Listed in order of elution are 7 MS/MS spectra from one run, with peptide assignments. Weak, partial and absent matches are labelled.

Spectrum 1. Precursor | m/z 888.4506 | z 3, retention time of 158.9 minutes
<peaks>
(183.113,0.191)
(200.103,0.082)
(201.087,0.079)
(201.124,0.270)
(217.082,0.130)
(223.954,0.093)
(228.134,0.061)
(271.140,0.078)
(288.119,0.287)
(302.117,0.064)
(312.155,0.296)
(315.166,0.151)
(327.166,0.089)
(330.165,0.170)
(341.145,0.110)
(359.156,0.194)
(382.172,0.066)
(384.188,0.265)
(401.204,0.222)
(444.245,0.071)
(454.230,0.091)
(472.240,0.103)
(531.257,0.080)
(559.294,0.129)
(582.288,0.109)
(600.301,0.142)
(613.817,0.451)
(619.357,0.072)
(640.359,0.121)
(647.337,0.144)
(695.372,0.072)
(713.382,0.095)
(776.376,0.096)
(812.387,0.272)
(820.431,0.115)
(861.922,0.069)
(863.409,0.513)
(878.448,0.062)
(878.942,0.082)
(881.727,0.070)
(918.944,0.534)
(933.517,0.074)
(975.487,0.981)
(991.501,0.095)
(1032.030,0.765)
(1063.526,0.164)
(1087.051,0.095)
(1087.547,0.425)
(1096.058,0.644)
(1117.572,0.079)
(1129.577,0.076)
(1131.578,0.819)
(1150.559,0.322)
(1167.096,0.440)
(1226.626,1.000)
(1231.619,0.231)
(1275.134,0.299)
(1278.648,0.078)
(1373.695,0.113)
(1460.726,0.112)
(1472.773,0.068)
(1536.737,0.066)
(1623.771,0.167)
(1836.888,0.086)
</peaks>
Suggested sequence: LSEAAQLLNVSEEKSSISETELER picked at isotope +1 - 0.99
Explained peaks:
<peaks>
(183.113,0.191) (b2-H2O)
(200.103,0.082) (AQ internal)
(201.087,0.079) (EA internal)
(201.124,0.270) (b2)
(217.082,0.130) (SE internal)
(223.954,0.093) (n/a)
(228.134,0.061) (LN internal)
(271.140,0.078) (AAQ internal)
(288.119,0.287) (SEA internal)
(302.117,0.064) (n/a)
(312.155,0.296) (b3-H2O)
(315.166,0.151) (y5-H2O 2+)
(327.166,0.089) (n/a)
(330.165,0.170) (b3)
(341.145,0.110) (n/a)
(359.156,0.194) (SEAA internal)
(382.172,0.066) (n/a)
(384.188,0.265) (n/a)
(401.204,0.222) (b4)
(444.245,0.071) (a5)
(454.230,0.091) (b5-H2O)
(472.240,0.103) (b5)
(531.257,0.080) (n/a)
(559.294,0.129) (n/a)
(582.288,0.109) (b6-H2O)
(600.301,0.142) (b6)
(613.817,0.451) (n/a)
(619.357,0.072) (n/a)
(640.359,0.121) (n/a)
(647.337,0.144) (y5)
(695.372,0.072) (b7-H2O)
(713.382,0.095) (b7)
(776.376,0.096) (y6)
(812.387,0.272) (y14 2+)
(820.431,0.115) (n/a)
(861.922,0.069) (y15 2+)
(863.409,0.513) (y7)
(878.448,0.062) (n/a)
(878.942,0.082) (n/a)
(881.727,0.070) (n/a)
(918.944,0.534) (y16 2+)
(933.517,0.074) (n/a)
(975.487,0.981) (y17 2+)
(991.501,0.095) (n/a)
(1032.030,0.765) (y18 2+)
(1063.526,0.164) (y9)
(1087.051,0.095) (y19-H2O 2+)
(1087.547,0.425) (y19-NH3 2+)
(1096.058,0.644) (y19 2+)
(1117.572,0.079) (n/a)
(1129.577,0.076) (n/a)
(1131.578,0.819) (y20 2+)
(1150.559,0.322) (y10)
(1167.096,0.440) (y21 2+)
(1226.626,1.000) (n/a)
(1231.619,0.231) (y22 2+)
(1275.134,0.299) (y23 2+)
(1278.648,0.078) (y11)
(1373.695,0.113) (n/a)
(1460.726,0.112) (n/a)
(1472.773,0.068) (n/a)
(1536.737,0.066) (y13)
(1623.771,0.167) (y14)
(1836.888,0.086) (y16)
</peaks>

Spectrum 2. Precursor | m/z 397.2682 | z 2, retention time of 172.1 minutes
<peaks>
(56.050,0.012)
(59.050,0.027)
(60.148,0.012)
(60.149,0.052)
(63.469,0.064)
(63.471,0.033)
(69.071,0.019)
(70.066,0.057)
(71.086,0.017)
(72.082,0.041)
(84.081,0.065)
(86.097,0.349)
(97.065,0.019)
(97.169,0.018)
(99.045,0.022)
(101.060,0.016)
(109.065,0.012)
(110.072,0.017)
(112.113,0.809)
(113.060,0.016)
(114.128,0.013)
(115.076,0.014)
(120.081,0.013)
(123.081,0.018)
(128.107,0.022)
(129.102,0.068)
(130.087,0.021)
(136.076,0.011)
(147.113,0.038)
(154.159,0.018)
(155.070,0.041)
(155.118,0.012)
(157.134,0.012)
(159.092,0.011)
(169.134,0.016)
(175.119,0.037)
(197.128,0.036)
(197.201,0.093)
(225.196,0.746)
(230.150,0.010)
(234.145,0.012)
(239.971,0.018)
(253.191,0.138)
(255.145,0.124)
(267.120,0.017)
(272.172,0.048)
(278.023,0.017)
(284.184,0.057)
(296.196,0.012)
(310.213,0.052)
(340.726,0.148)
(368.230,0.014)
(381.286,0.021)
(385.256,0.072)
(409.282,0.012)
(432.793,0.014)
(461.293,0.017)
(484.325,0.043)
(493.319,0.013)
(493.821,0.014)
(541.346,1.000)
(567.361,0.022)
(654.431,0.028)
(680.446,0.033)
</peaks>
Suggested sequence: (+26)-ILGVLPR - 0.75
Explained peaks:
<peaks>
(56.050,0.012) (n/a)
(59.050,0.027) (n/a)
(60.148,0.012) (n/a)
(60.149,0.052) (n/a)
(63.469,0.064) (n/a)
(63.471,0.033) (n/a)
(69.071,0.019) (n/a)
(70.066,0.057) (P immonium)
(71.086,0.017) (n/a)
(72.082,0.041) (V immonium)
(84.081,0.065) (n/a)
(86.097,0.349) (L/I immonium)
(97.065,0.019) (n/a)
(97.169,0.018) (n/a)
(99.045,0.022) (n/a)
(101.060,0.016) (n/a)
(109.065,0.012) (n/a)
(110.072,0.017) (n/a)
(112.113,0.809) (a1)
(113.060,0.016) (n/a)
(114.128,0.013) (n/a)
(115.076,0.014) (n/a)
(120.081,0.013) (n/a)
(123.081,0.018) (n/a)
(128.107,0.022) (n/a)
(129.102,0.068) (n/a)
(130.087,0.021) (n/a)
(136.076,0.011) (n/a)
(147.113,0.038) (n/a)
(154.159,0.018) (n/a)
(155.070,0.041) (n/a)
(155.118,0.012) (n/a)
(157.134,0.012) (n/a)
(159.092,0.011) (n/a)
(169.134,0.016) (n/a)
(175.119,0.037) (y1)
(197.128,0.036) (n/a)
(197.201,0.093) (n/a)
(225.196,0.746) (a2)
(230.150,0.010) (n/a)
(234.145,0.012) (n/a)
(239.971,0.018) (n/a)
(253.191,0.138) (b2)
(255.145,0.124) (y2-NH3)
(267.120,0.017) (n/a)
(272.172,0.048) (y2)
(278.023,0.017) (n/a)
(284.184,0.057) (n/a)
(296.196,0.012) (n/a)
(310.213,0.052) (b3)
(340.726,0.148) (n/a)
(368.230,0.014) (y3-NH3)
(381.286,0.021) (a4)
(385.256,0.072) (y3)
(409.282,0.012) (b4)
(432.793,0.014) (n/a)
(461.293,0.017) (n/a)
(484.325,0.043) (y4)
(493.319,0.013) (n/a)
(493.821,0.014) (n/a)
(541.346,1.000) (y5)
(567.361,0.022) (n/a)
(654.431,0.028) (y6)
(680.446,0.033) (n/a)
</peaks>

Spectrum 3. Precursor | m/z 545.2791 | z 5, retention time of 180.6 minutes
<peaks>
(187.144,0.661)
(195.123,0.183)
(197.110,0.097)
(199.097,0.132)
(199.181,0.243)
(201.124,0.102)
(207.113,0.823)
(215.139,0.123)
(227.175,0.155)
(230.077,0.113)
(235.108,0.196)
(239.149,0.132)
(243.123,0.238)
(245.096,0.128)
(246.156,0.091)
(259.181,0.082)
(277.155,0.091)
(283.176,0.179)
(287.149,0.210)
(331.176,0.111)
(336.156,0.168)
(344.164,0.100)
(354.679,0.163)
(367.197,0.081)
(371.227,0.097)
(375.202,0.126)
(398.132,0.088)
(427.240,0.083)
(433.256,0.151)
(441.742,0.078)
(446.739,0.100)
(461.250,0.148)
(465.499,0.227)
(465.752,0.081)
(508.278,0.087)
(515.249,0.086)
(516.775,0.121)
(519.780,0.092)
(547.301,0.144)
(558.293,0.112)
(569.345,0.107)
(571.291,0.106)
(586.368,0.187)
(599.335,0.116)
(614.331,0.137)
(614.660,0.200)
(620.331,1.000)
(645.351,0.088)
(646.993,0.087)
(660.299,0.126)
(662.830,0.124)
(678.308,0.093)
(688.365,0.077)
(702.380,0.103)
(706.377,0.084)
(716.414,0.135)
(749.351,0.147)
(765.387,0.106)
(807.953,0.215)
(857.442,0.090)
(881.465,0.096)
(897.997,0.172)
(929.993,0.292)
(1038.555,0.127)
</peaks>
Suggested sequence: AYTIDNANPM(ox)VLNHLANHFFFKK picked at isotope +1 - 0.98
Explained peaks:
<peaks>
(187.144,0.661) (n/a)
(195.123,0.183) (n/a)
(197.110,0.097) (n/a)
(199.097,0.132) (n/a)
(199.181,0.243) (n/a)
(201.124,0.102) (n/a)
(207.113,0.823) (a2)
(215.139,0.123) (n/a)
(227.175,0.155) (n/a)
(230.077,0.113) (n/a)
(235.108,0.196) (b2)
(239.149,0.132) (n/a)
(243.123,0.238) (n/a)
(245.096,0.128) (n/a)
(246.156,0.091) (n/a)
(259.181,0.082) (n/a)
(277.155,0.091) (n/a)
(283.176,0.179) (n/a)
(287.149,0.210) (n/a)
(331.176,0.111) (n/a)
(336.156,0.168) (b3)
(344.164,0.100) (PM(ox)V internal)
(354.679,0.163) (n/a)
(367.197,0.081) (n/a)
(371.227,0.097) (n/a)
(375.202,0.126) (n/a)
(398.132,0.088) (n/a)
(427.240,0.083) (y6 2+)
(433.256,0.151) (n/a)
(441.742,0.078) (n/a)
(446.739,0.100) (n/a)
(461.250,0.148) (n/a)
(465.499,0.227) (n/a)
(465.752,0.081) (n/a)
(508.278,0.087) (n/a)
(515.249,0.086) (n/a)
(516.775,0.121) (n/a)
(519.780,0.092) (y8 2+)
(547.301,0.144) (n/a)
(558.293,0.112) (n/a)
(569.345,0.107) (y4)
(571.291,0.106) (PM(ox)VLN internal)
(586.368,0.187) (n/a)
(599.335,0.116) (n/a)
(614.331,0.137) (n/a)
(614.660,0.200) (n/a)
(620.331,1.000) (y15 3+)
(645.351,0.088) (n/a)
(646.993,0.087) (n/a)
(660.299,0.126) (b6-H2O)
(662.830,0.124) (n/a)
(678.308,0.093) (b6)
(688.365,0.077) (n/a)
(702.380,0.103) (n/a)
(706.377,0.084) (n/a)
(716.414,0.135) (y5)
(749.351,0.147) (b7)
(765.387,0.106) (n/a)
(807.953,0.215) (y13 2+)
(857.442,0.090) (n/a)
(881.465,0.096) (y14 2+)
(897.997,0.172) (y15-CH4SO 2+)
(929.993,0.292) (y15 2+)
(1038.555,0.127) (y8)
</peaks>

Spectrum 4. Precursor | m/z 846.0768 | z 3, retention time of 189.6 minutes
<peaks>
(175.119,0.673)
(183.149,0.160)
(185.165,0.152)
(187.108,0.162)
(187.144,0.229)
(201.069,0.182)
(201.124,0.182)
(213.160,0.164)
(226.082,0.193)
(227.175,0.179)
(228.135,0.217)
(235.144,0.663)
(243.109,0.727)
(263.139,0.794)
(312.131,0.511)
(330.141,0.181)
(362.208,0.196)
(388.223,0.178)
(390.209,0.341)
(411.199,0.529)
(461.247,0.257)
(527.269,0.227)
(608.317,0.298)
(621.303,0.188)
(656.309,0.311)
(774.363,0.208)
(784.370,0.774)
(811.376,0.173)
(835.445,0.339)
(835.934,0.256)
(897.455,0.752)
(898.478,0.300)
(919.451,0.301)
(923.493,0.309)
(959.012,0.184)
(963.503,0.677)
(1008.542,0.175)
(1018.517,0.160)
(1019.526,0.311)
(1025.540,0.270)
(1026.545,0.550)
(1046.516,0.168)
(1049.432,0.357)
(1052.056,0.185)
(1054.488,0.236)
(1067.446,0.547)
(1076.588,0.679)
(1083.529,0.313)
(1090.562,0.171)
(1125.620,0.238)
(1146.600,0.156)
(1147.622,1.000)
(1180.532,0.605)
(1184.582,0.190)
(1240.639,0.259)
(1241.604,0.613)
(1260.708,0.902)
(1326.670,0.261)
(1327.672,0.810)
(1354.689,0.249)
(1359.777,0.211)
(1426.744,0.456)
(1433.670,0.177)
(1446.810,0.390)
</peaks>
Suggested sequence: TLC(nem)HGDDSIILGTWLQETNHR picked at isotope +2 - 0.99
Explained peaks:
<peaks>
(175.119,0.673) (y1)
(183.149,0.160) (n/a)
(185.165,0.152) (n/a)
(187.108,0.162) (n/a)
(187.144,0.229) (a2)
(201.069,0.182) (n/a)
(201.124,0.182) (n/a)
(213.160,0.164) (n/a)
(226.082,0.193) (n/a)
(227.175,0.179) (n/a)
(228.135,0.217) (n/a)
(235.144,0.663) (n/a)
(243.109,0.727) (n/a)
(263.139,0.794) (n/a)
(312.131,0.511) (n/a)
(330.141,0.181) (n/a)
(362.208,0.196) (n/a)
(388.223,0.178) (n/a)
(390.209,0.341) (n/a)
(411.199,0.529) (n/a)
(461.247,0.257) (n/a)
(527.269,0.227) (y4)
(608.317,0.298) (n/a)
(621.303,0.188) (y10 2+)
(656.309,0.311) (y5)
(774.363,0.208) (n/a)
(784.370,0.774) (y6)
(811.376,0.173) (n/a)
(835.445,0.339) (n/a)
(835.934,0.256) (n/a)
(897.455,0.752) (y7)
(898.478,0.300) (n/a)
(919.451,0.301) (n/a)
(923.493,0.309) (n/a)
(959.012,0.184) (n/a)
(963.503,0.677) (n/a)
(1008.542,0.175) (n/a)
(1018.517,0.160) (n/a)
(1019.526,0.311) (n/a)
(1025.540,0.270) (n/a)
(1026.545,0.550) (n/a)
(1046.516,0.168) (y18 2+)
(1049.432,0.357) (b9-H2O)
(1052.056,0.185) (n/a)
(1054.488,0.236) (n/a)
(1067.446,0.547) (b9)
(1076.588,0.679) (n/a)
(1083.529,0.313) (y8)
(1090.562,0.171) (n/a)
(1125.620,0.238) (n/a)
(1146.600,0.156) (n/a)
(1147.622,1.000) (n/a)
(1180.532,0.605) (b10)
(1184.582,0.190) (y9)
(1240.639,0.259) (n/a)
(1241.604,0.613) (y10)
(1260.708,0.902) (n/a)
(1326.670,0.261) (n/a)
(1327.672,0.810) (n/a)
(1354.689,0.249) (y11)
(1359.777,0.211) (n/a)
(1426.744,0.456) (n/a)
(1433.670,0.177) (b13-H2O)
(1446.810,0.390) (n/a)
</peaks>

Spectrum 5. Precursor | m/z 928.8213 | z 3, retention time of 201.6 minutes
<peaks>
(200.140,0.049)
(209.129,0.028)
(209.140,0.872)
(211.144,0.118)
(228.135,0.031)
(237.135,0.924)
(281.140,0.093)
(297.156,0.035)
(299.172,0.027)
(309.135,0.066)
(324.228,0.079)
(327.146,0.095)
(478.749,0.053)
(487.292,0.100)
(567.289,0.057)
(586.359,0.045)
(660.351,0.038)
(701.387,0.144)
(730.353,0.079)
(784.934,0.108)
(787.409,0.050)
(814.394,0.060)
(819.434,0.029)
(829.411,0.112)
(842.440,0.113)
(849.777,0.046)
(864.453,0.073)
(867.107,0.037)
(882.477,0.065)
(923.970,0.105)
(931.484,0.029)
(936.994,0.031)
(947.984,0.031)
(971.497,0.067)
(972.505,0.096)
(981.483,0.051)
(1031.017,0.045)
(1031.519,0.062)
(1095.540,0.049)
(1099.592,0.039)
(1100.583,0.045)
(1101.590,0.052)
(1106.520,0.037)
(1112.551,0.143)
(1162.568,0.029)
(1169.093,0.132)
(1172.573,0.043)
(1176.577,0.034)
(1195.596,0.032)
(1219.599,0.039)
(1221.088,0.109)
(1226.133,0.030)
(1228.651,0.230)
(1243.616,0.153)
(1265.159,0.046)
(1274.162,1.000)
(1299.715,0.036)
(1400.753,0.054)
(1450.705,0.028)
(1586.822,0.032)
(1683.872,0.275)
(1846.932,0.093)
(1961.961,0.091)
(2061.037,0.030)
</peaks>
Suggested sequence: HVPIIYVDYPGETSLKQIYGTFSR picked at isotope +1 - 0.98
Explained peaks:
<peaks>
(200.140,0.049) (n/a)
(209.129,0.028) (n/a)
(209.140,0.872) (a2)
(211.144,0.118) (PI internal)
(228.135,0.031) (n/a)
(237.135,0.924) (b2)
(281.140,0.093) (n/a)
(297.156,0.035) (n/a)
(299.172,0.027) (n/a)
(309.135,0.066) (n/a)
(324.228,0.079) (PII internal)
(327.146,0.095) (n/a)
(478.749,0.053) (n/a)
(487.292,0.100) (PIIY internal)
(567.289,0.057) (y5)
(586.359,0.045) (PIIYV internal)
(660.351,0.038) (n/a)
(701.387,0.144) (PIIYVD internal)
(730.353,0.079) (y6)
(784.934,0.108) (n/a)
(787.409,0.050) (n/a)
(814.394,0.060) (n/a)
(819.434,0.029) (n/a)
(829.411,0.112) (n/a)
(842.440,0.113) (y15 2+)
(849.777,0.046) (y22 3+)
(864.453,0.073) (n/a)
(867.107,0.037) (n/a)
(882.477,0.065) (n/a)
(923.970,0.105) (y16 2+)
(931.484,0.029) (n/a)
(936.994,0.031) (n/a)
(947.984,0.031) (n/a)
(971.497,0.067) (y8)
(972.505,0.096) (y8 iso1)
(981.483,0.051) (y17 2+)
(1031.017,0.045) (y18 2+)
(1031.519,0.062) (y18 2+ iso1)
(1095.540,0.049) (n/a)
(1099.592,0.039) (y9)
(1100.583,0.045) (b9)
(1101.590,0.052) (b9 iso1)
(1106.520,0.037) (n/a)
(1112.551,0.143) (y19 2+)
(1162.568,0.029) (n/a)
(1169.093,0.132) (y20 2+)
(1172.573,0.043) (n/a)
(1176.577,0.034) (n/a)
(1195.596,0.032) (n/a)
(1219.599,0.039) (n/a)
(1221.088,0.109) (n/a)
(1226.133,0.030) (n/a)
(1228.651,0.230) (n/a)
(1243.616,0.153) (n/a)
(1265.159,0.046) (y22-H2O 2+)
(1274.162,1.000) (y22 2+)
(1299.715,0.036) (y11)
(1400.753,0.054) (y12)
(1450.705,0.028) (n/a)
(1586.822,0.032) (y14)
(1683.872,0.275) (y15)
(1846.932,0.093) (y16)
(1961.961,0.091) (y17)
(2061.037,0.030) (y18)
</peaks>

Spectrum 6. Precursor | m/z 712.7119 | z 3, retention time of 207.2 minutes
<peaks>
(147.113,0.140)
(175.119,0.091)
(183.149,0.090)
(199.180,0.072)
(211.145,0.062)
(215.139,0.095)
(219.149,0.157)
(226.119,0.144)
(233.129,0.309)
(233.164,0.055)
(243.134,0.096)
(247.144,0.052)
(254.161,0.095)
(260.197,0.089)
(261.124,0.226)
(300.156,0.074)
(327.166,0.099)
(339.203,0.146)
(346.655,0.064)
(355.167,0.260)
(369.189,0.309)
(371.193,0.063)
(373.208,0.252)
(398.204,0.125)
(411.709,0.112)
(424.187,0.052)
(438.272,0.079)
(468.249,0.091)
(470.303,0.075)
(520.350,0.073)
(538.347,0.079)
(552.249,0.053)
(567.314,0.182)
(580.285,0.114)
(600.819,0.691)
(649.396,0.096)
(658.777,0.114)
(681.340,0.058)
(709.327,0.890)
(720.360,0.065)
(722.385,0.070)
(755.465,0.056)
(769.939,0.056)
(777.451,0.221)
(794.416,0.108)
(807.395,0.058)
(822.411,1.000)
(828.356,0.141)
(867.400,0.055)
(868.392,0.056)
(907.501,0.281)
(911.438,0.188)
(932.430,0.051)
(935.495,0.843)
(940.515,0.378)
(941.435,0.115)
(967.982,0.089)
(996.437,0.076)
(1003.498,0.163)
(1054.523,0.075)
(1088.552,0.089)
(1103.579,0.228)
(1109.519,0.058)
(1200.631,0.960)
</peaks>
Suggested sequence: RPDPNELLPYYQEFILK picked at isotope +1 - 0.99
Explained peaks:
<peaks>
(147.113,0.140) (y1)
(175.119,0.091) (n/a)
(183.149,0.090) (LP-CO internal)
(199.180,0.072) (n/a)
(211.145,0.062) (LP internal)
(215.139,0.095) (EL-CO internal)
(219.149,0.157) (n/a)
(226.119,0.144) (n/a)
(233.129,0.309) (PY-CO internal)
(233.164,0.055) (n/a)
(243.134,0.096) (EL internal)
(247.144,0.052) (n/a)
(254.161,0.095) (b2)
(260.197,0.089) (y2)
(261.124,0.226) (PY internal)
(300.156,0.074) (n/a)
(327.166,0.099) (n/a)
(339.203,0.146) (n/a)
(346.655,0.064) (b6-NH3 2+)
(355.167,0.260) (b6 2+)
(369.189,0.309) (b3)
(371.193,0.063) (n/a)
(373.208,0.252) (n/a)
(398.204,0.125) (n/a)
(411.709,0.112) (b7 2+)
(424.187,0.052) (PYY internal)
(438.272,0.079) (n/a)
(468.249,0.091) (b8 2+)
(470.303,0.075) (n/a)
(520.350,0.073) (y4)
(538.347,0.079) (n/a)
(552.249,0.053) (PYYQ internal)
(567.314,0.182) (PNELL internal)
(580.285,0.114) (b5)
(600.819,0.691) (y9 2+)
(649.396,0.096) (y5)
(658.777,0.114) (n/a)
(681.340,0.058) (n/a)
(709.327,0.890) (b6)
(720.360,0.065) (n/a)
(722.385,0.070) (n/a)
(755.465,0.056) (n/a)
(769.939,0.056) (n/a)
(777.451,0.221) (y6)
(794.416,0.108) (a7)
(807.395,0.058) (n/a)
(822.411,1.000) (b7)
(828.356,0.141) (PYYQEF internal)
(867.400,0.055) (n/a)
(868.392,0.056) (n/a)
(907.501,0.281) (a8)
(911.438,0.188) (n/a)
(932.430,0.051) (n/a)
(935.495,0.843) (b8)
(940.515,0.378) (y7)
(941.435,0.115) (n/a)
(967.982,0.089) (n/a)
(996.437,0.076) (n/a)
(1003.498,0.163) (n/a)
(1054.523,0.075) (n/a)
(1088.552,0.089) (n/a)
(1103.579,0.228) (y8)
(1109.519,0.058) (n/a)
(1200.631,0.960) (y9)
</peaks>

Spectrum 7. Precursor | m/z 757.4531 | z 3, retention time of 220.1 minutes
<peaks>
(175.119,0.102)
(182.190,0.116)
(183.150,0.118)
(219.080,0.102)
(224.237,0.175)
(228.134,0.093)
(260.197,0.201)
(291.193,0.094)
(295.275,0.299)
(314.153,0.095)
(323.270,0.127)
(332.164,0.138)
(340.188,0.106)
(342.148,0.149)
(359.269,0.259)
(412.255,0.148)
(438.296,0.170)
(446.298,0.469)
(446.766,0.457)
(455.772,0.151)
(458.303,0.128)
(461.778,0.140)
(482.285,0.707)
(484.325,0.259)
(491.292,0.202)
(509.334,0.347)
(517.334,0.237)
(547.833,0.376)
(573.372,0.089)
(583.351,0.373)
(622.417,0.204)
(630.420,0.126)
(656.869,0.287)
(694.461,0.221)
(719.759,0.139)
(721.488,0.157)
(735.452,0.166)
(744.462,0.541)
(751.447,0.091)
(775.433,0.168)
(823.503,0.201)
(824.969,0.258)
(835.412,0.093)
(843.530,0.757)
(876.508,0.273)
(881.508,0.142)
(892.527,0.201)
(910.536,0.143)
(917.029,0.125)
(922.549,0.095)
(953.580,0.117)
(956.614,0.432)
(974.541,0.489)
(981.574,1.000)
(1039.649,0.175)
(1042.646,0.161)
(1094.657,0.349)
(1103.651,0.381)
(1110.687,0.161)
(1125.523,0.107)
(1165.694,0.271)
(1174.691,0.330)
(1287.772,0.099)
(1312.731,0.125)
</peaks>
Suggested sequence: RLLTPIESALAM(ox)LVNLASVLK picked at isotope +2 - 0.99
Explained peaks:
<peaks>
(175.119,0.102) (n/a)
(182.190,0.116) (n/a)
(183.150,0.118) (n/a)
(219.080,0.102) (AM(ox) internal)
(224.237,0.175) (n/a)
(228.134,0.093) (NL internal)
(260.197,0.201) (y2)
(291.193,0.094) (b5 2+)
(295.275,0.299) (n/a)
(314.153,0.095) (n/a)
(323.270,0.127) (n/a)
(332.164,0.138) (LAM(ox) internal)
(340.188,0.106) (PIE internal)
(342.148,0.149) (n/a)
(359.269,0.259) (y3)
(412.255,0.148) (b7 2+)
(438.296,0.170) (n/a)
(446.298,0.469) (y4)
(446.766,0.457) (b8-H2O 2+)
(455.772,0.151) (b8 2+)
(458.303,0.128) (n/a)
(461.778,0.140) (n/a)
(482.285,0.707) (b9-H2O 2+)
(484.325,0.259) (b4)
(491.292,0.202) (b9 2+)
(509.334,0.347) (n/a)
(517.334,0.237) (y5)
(547.833,0.376) (b10 2+)
(573.372,0.089) (n/a)
(583.351,0.373) (b11 2+)
(622.417,0.204) (n/a)
(630.420,0.126) (y6)
(656.869,0.287) (b12 2+)
(694.461,0.221) (b6)
(719.759,0.139) (n/a)
(721.488,0.157) (n/a)
(735.452,0.166) (parent-CH4SO 3+)
(744.462,0.541) (y7)
(751.447,0.091) (n/a)
(775.433,0.168) (n/a)
(823.503,0.201) (b7)
(824.969,0.258) (n/a)
(835.412,0.093) (n/a)
(843.530,0.757) (y8)
(876.508,0.273) (b16 2+)
(881.508,0.142) (n/a)
(892.527,0.201) (b8-H2O)
(910.536,0.143) (b8)
(917.029,0.125) (n/a)
(922.549,0.095) (n/a)
(953.580,0.117) (a9)
(956.614,0.432) (y9)
(974.541,0.489) (n/a)
(981.574,1.000) (b9)
(1039.649,0.175) (y10-CH4SO)
(1042.646,0.161) (n/a)
(1094.657,0.349) (b10)
(1103.651,0.381) (y10)
(1110.687,0.161) (y11-CH4SO)
(1125.523,0.107) (n/a)
(1165.694,0.271) (b11)
(1174.691,0.330) (y11)
(1287.772,0.099) (y12)
(1312.731,0.125) (b12)
</peaks>

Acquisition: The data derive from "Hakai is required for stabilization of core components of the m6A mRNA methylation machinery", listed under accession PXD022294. Taxon: Drosophila melanogaster. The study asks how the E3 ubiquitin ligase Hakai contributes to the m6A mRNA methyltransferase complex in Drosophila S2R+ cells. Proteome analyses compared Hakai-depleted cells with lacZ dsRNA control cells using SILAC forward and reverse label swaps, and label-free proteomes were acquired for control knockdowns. Sample conditions: strain: S2R+; material: cells; genotype: control knockdown (lacZ dsRNA). Protein digestion was performed with trypsin. Recorded with HCD fragmentation (instrument: Q Exactive Plus).